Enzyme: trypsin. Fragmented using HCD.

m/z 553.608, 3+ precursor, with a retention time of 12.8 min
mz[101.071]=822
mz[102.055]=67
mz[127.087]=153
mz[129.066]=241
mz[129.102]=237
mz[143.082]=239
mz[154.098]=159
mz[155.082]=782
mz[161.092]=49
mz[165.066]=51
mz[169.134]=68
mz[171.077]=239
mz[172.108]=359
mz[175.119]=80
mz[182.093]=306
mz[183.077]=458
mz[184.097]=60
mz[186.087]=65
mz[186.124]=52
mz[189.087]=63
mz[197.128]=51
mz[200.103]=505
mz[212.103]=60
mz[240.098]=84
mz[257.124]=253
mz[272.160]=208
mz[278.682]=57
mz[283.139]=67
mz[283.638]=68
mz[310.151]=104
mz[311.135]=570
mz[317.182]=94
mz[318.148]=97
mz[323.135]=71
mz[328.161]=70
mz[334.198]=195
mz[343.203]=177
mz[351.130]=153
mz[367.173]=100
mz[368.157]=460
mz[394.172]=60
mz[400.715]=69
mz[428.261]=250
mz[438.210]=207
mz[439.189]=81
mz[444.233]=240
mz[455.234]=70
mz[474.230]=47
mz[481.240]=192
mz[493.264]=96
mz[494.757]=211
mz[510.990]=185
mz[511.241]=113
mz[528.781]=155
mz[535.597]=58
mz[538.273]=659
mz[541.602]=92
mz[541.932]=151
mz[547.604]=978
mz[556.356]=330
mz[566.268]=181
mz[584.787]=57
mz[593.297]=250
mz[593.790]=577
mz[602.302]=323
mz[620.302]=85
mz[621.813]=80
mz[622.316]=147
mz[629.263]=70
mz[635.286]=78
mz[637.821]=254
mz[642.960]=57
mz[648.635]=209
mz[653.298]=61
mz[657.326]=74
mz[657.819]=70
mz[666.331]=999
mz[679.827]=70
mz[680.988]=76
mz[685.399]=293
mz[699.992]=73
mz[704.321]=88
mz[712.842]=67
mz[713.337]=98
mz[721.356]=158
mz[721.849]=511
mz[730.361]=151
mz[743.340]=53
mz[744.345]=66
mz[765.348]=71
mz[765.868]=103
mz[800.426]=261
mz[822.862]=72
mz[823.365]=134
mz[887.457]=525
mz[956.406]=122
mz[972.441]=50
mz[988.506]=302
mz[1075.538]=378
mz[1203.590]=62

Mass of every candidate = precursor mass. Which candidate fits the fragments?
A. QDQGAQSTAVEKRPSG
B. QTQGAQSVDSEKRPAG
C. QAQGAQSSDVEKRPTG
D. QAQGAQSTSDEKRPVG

Candidate D. Matched b and y ions by option: 1 for A, 1 for B, 13 for C and 21 for D.

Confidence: secure, 99%
Assigned peaks: a1 101.071 | Imm-E 102.055 | GA internal 129.066 | ST-CO internal 161.092 | PV-CO internal 169.134 | ST-H2O internal 171.077 | a2 172.108 | b2-H2O 182.093 | b2-NH3 183.077 | QG internal 186.087 | ST internal 189.087 | PV internal 197.128 | b2 200.103 | AQG internal 257.124 | y3 272.160 | y5++ 278.682 | b3-H2O 310.151 | b3-NH3 311.135 | b3 328.161 | y6-H2O++ 334.198 | y6++ 343.203 | b4-H2O 367.173 | b4-NH3 368.157 | y7++ 400.715 | y4 428.261 | b5-H2O 438.210 | b5-NH3 439.189 | y8++ 444.233 | y9++ 494.757 | y10++ 538.273 | p-H2O+++ 547.604 | y5 556.356 | b6-H2O 566.268 | y11-H2O++ 593.297 | y11-NH3++ 593.790 | y11++ 602.302 | y12++ 637.821 | b7-H2O 653.298 | y13-H2O++ 657.326 | y13-NH3++ 657.819 | y13++ 666.331 | y6 685.399 | y14-H2O++ 721.356 | y14-NH3++ 721.849 | y14++ 730.361 | y7 800.426 | y8 887.457 | b10-H2O 956.406 | y9 988.506 | y10 1075.538 | y11 1203.590